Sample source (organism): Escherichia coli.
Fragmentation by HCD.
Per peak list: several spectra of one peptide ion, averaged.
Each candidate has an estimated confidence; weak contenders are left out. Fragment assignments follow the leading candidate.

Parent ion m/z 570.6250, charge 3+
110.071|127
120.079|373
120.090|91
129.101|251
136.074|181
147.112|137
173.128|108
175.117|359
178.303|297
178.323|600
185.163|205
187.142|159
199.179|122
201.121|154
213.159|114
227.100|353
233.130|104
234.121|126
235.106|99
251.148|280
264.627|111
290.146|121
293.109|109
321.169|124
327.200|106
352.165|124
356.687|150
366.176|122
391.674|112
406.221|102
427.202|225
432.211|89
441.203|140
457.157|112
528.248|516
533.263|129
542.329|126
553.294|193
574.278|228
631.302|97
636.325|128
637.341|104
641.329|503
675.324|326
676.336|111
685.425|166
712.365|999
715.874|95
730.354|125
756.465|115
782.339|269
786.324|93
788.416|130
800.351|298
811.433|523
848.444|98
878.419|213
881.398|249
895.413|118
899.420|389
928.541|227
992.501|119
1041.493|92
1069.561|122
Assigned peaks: 175.117 y1 +R; 290.146 y2 +D; 427.202 y3 +H; 528.248 y4 +T; 264.627 y4 2+; 641.329 y5 +I; 321.169 y5 2+; 712.365 y6 +A; 356.687 y6 2+; 811.433 y7 +V; 406.221 y7 2+; 730.354 y13 2+; 251.148 b2 +LH; 366.176 b3 +D; 800.351 b7; 899.420 b8 +V; 782.339 b7-H2O; 391.674 b7-H2O 2+; 881.398 b8-H2O; 441.203 b8-H2O 2+; 173.128 int TV-CO; 201.121 int TV; 110.071 immonium H; 120.079 immonium F
Best hit: LHDFEGTVVAITHDR (99%)
Chemical formula: C75H116N22O24 | Explained intensity: 50% | Bonds covered: 10 of 14 | Organism: Escherichia coli | Residues whose order the peaks leave open: L1-H2, F4-T7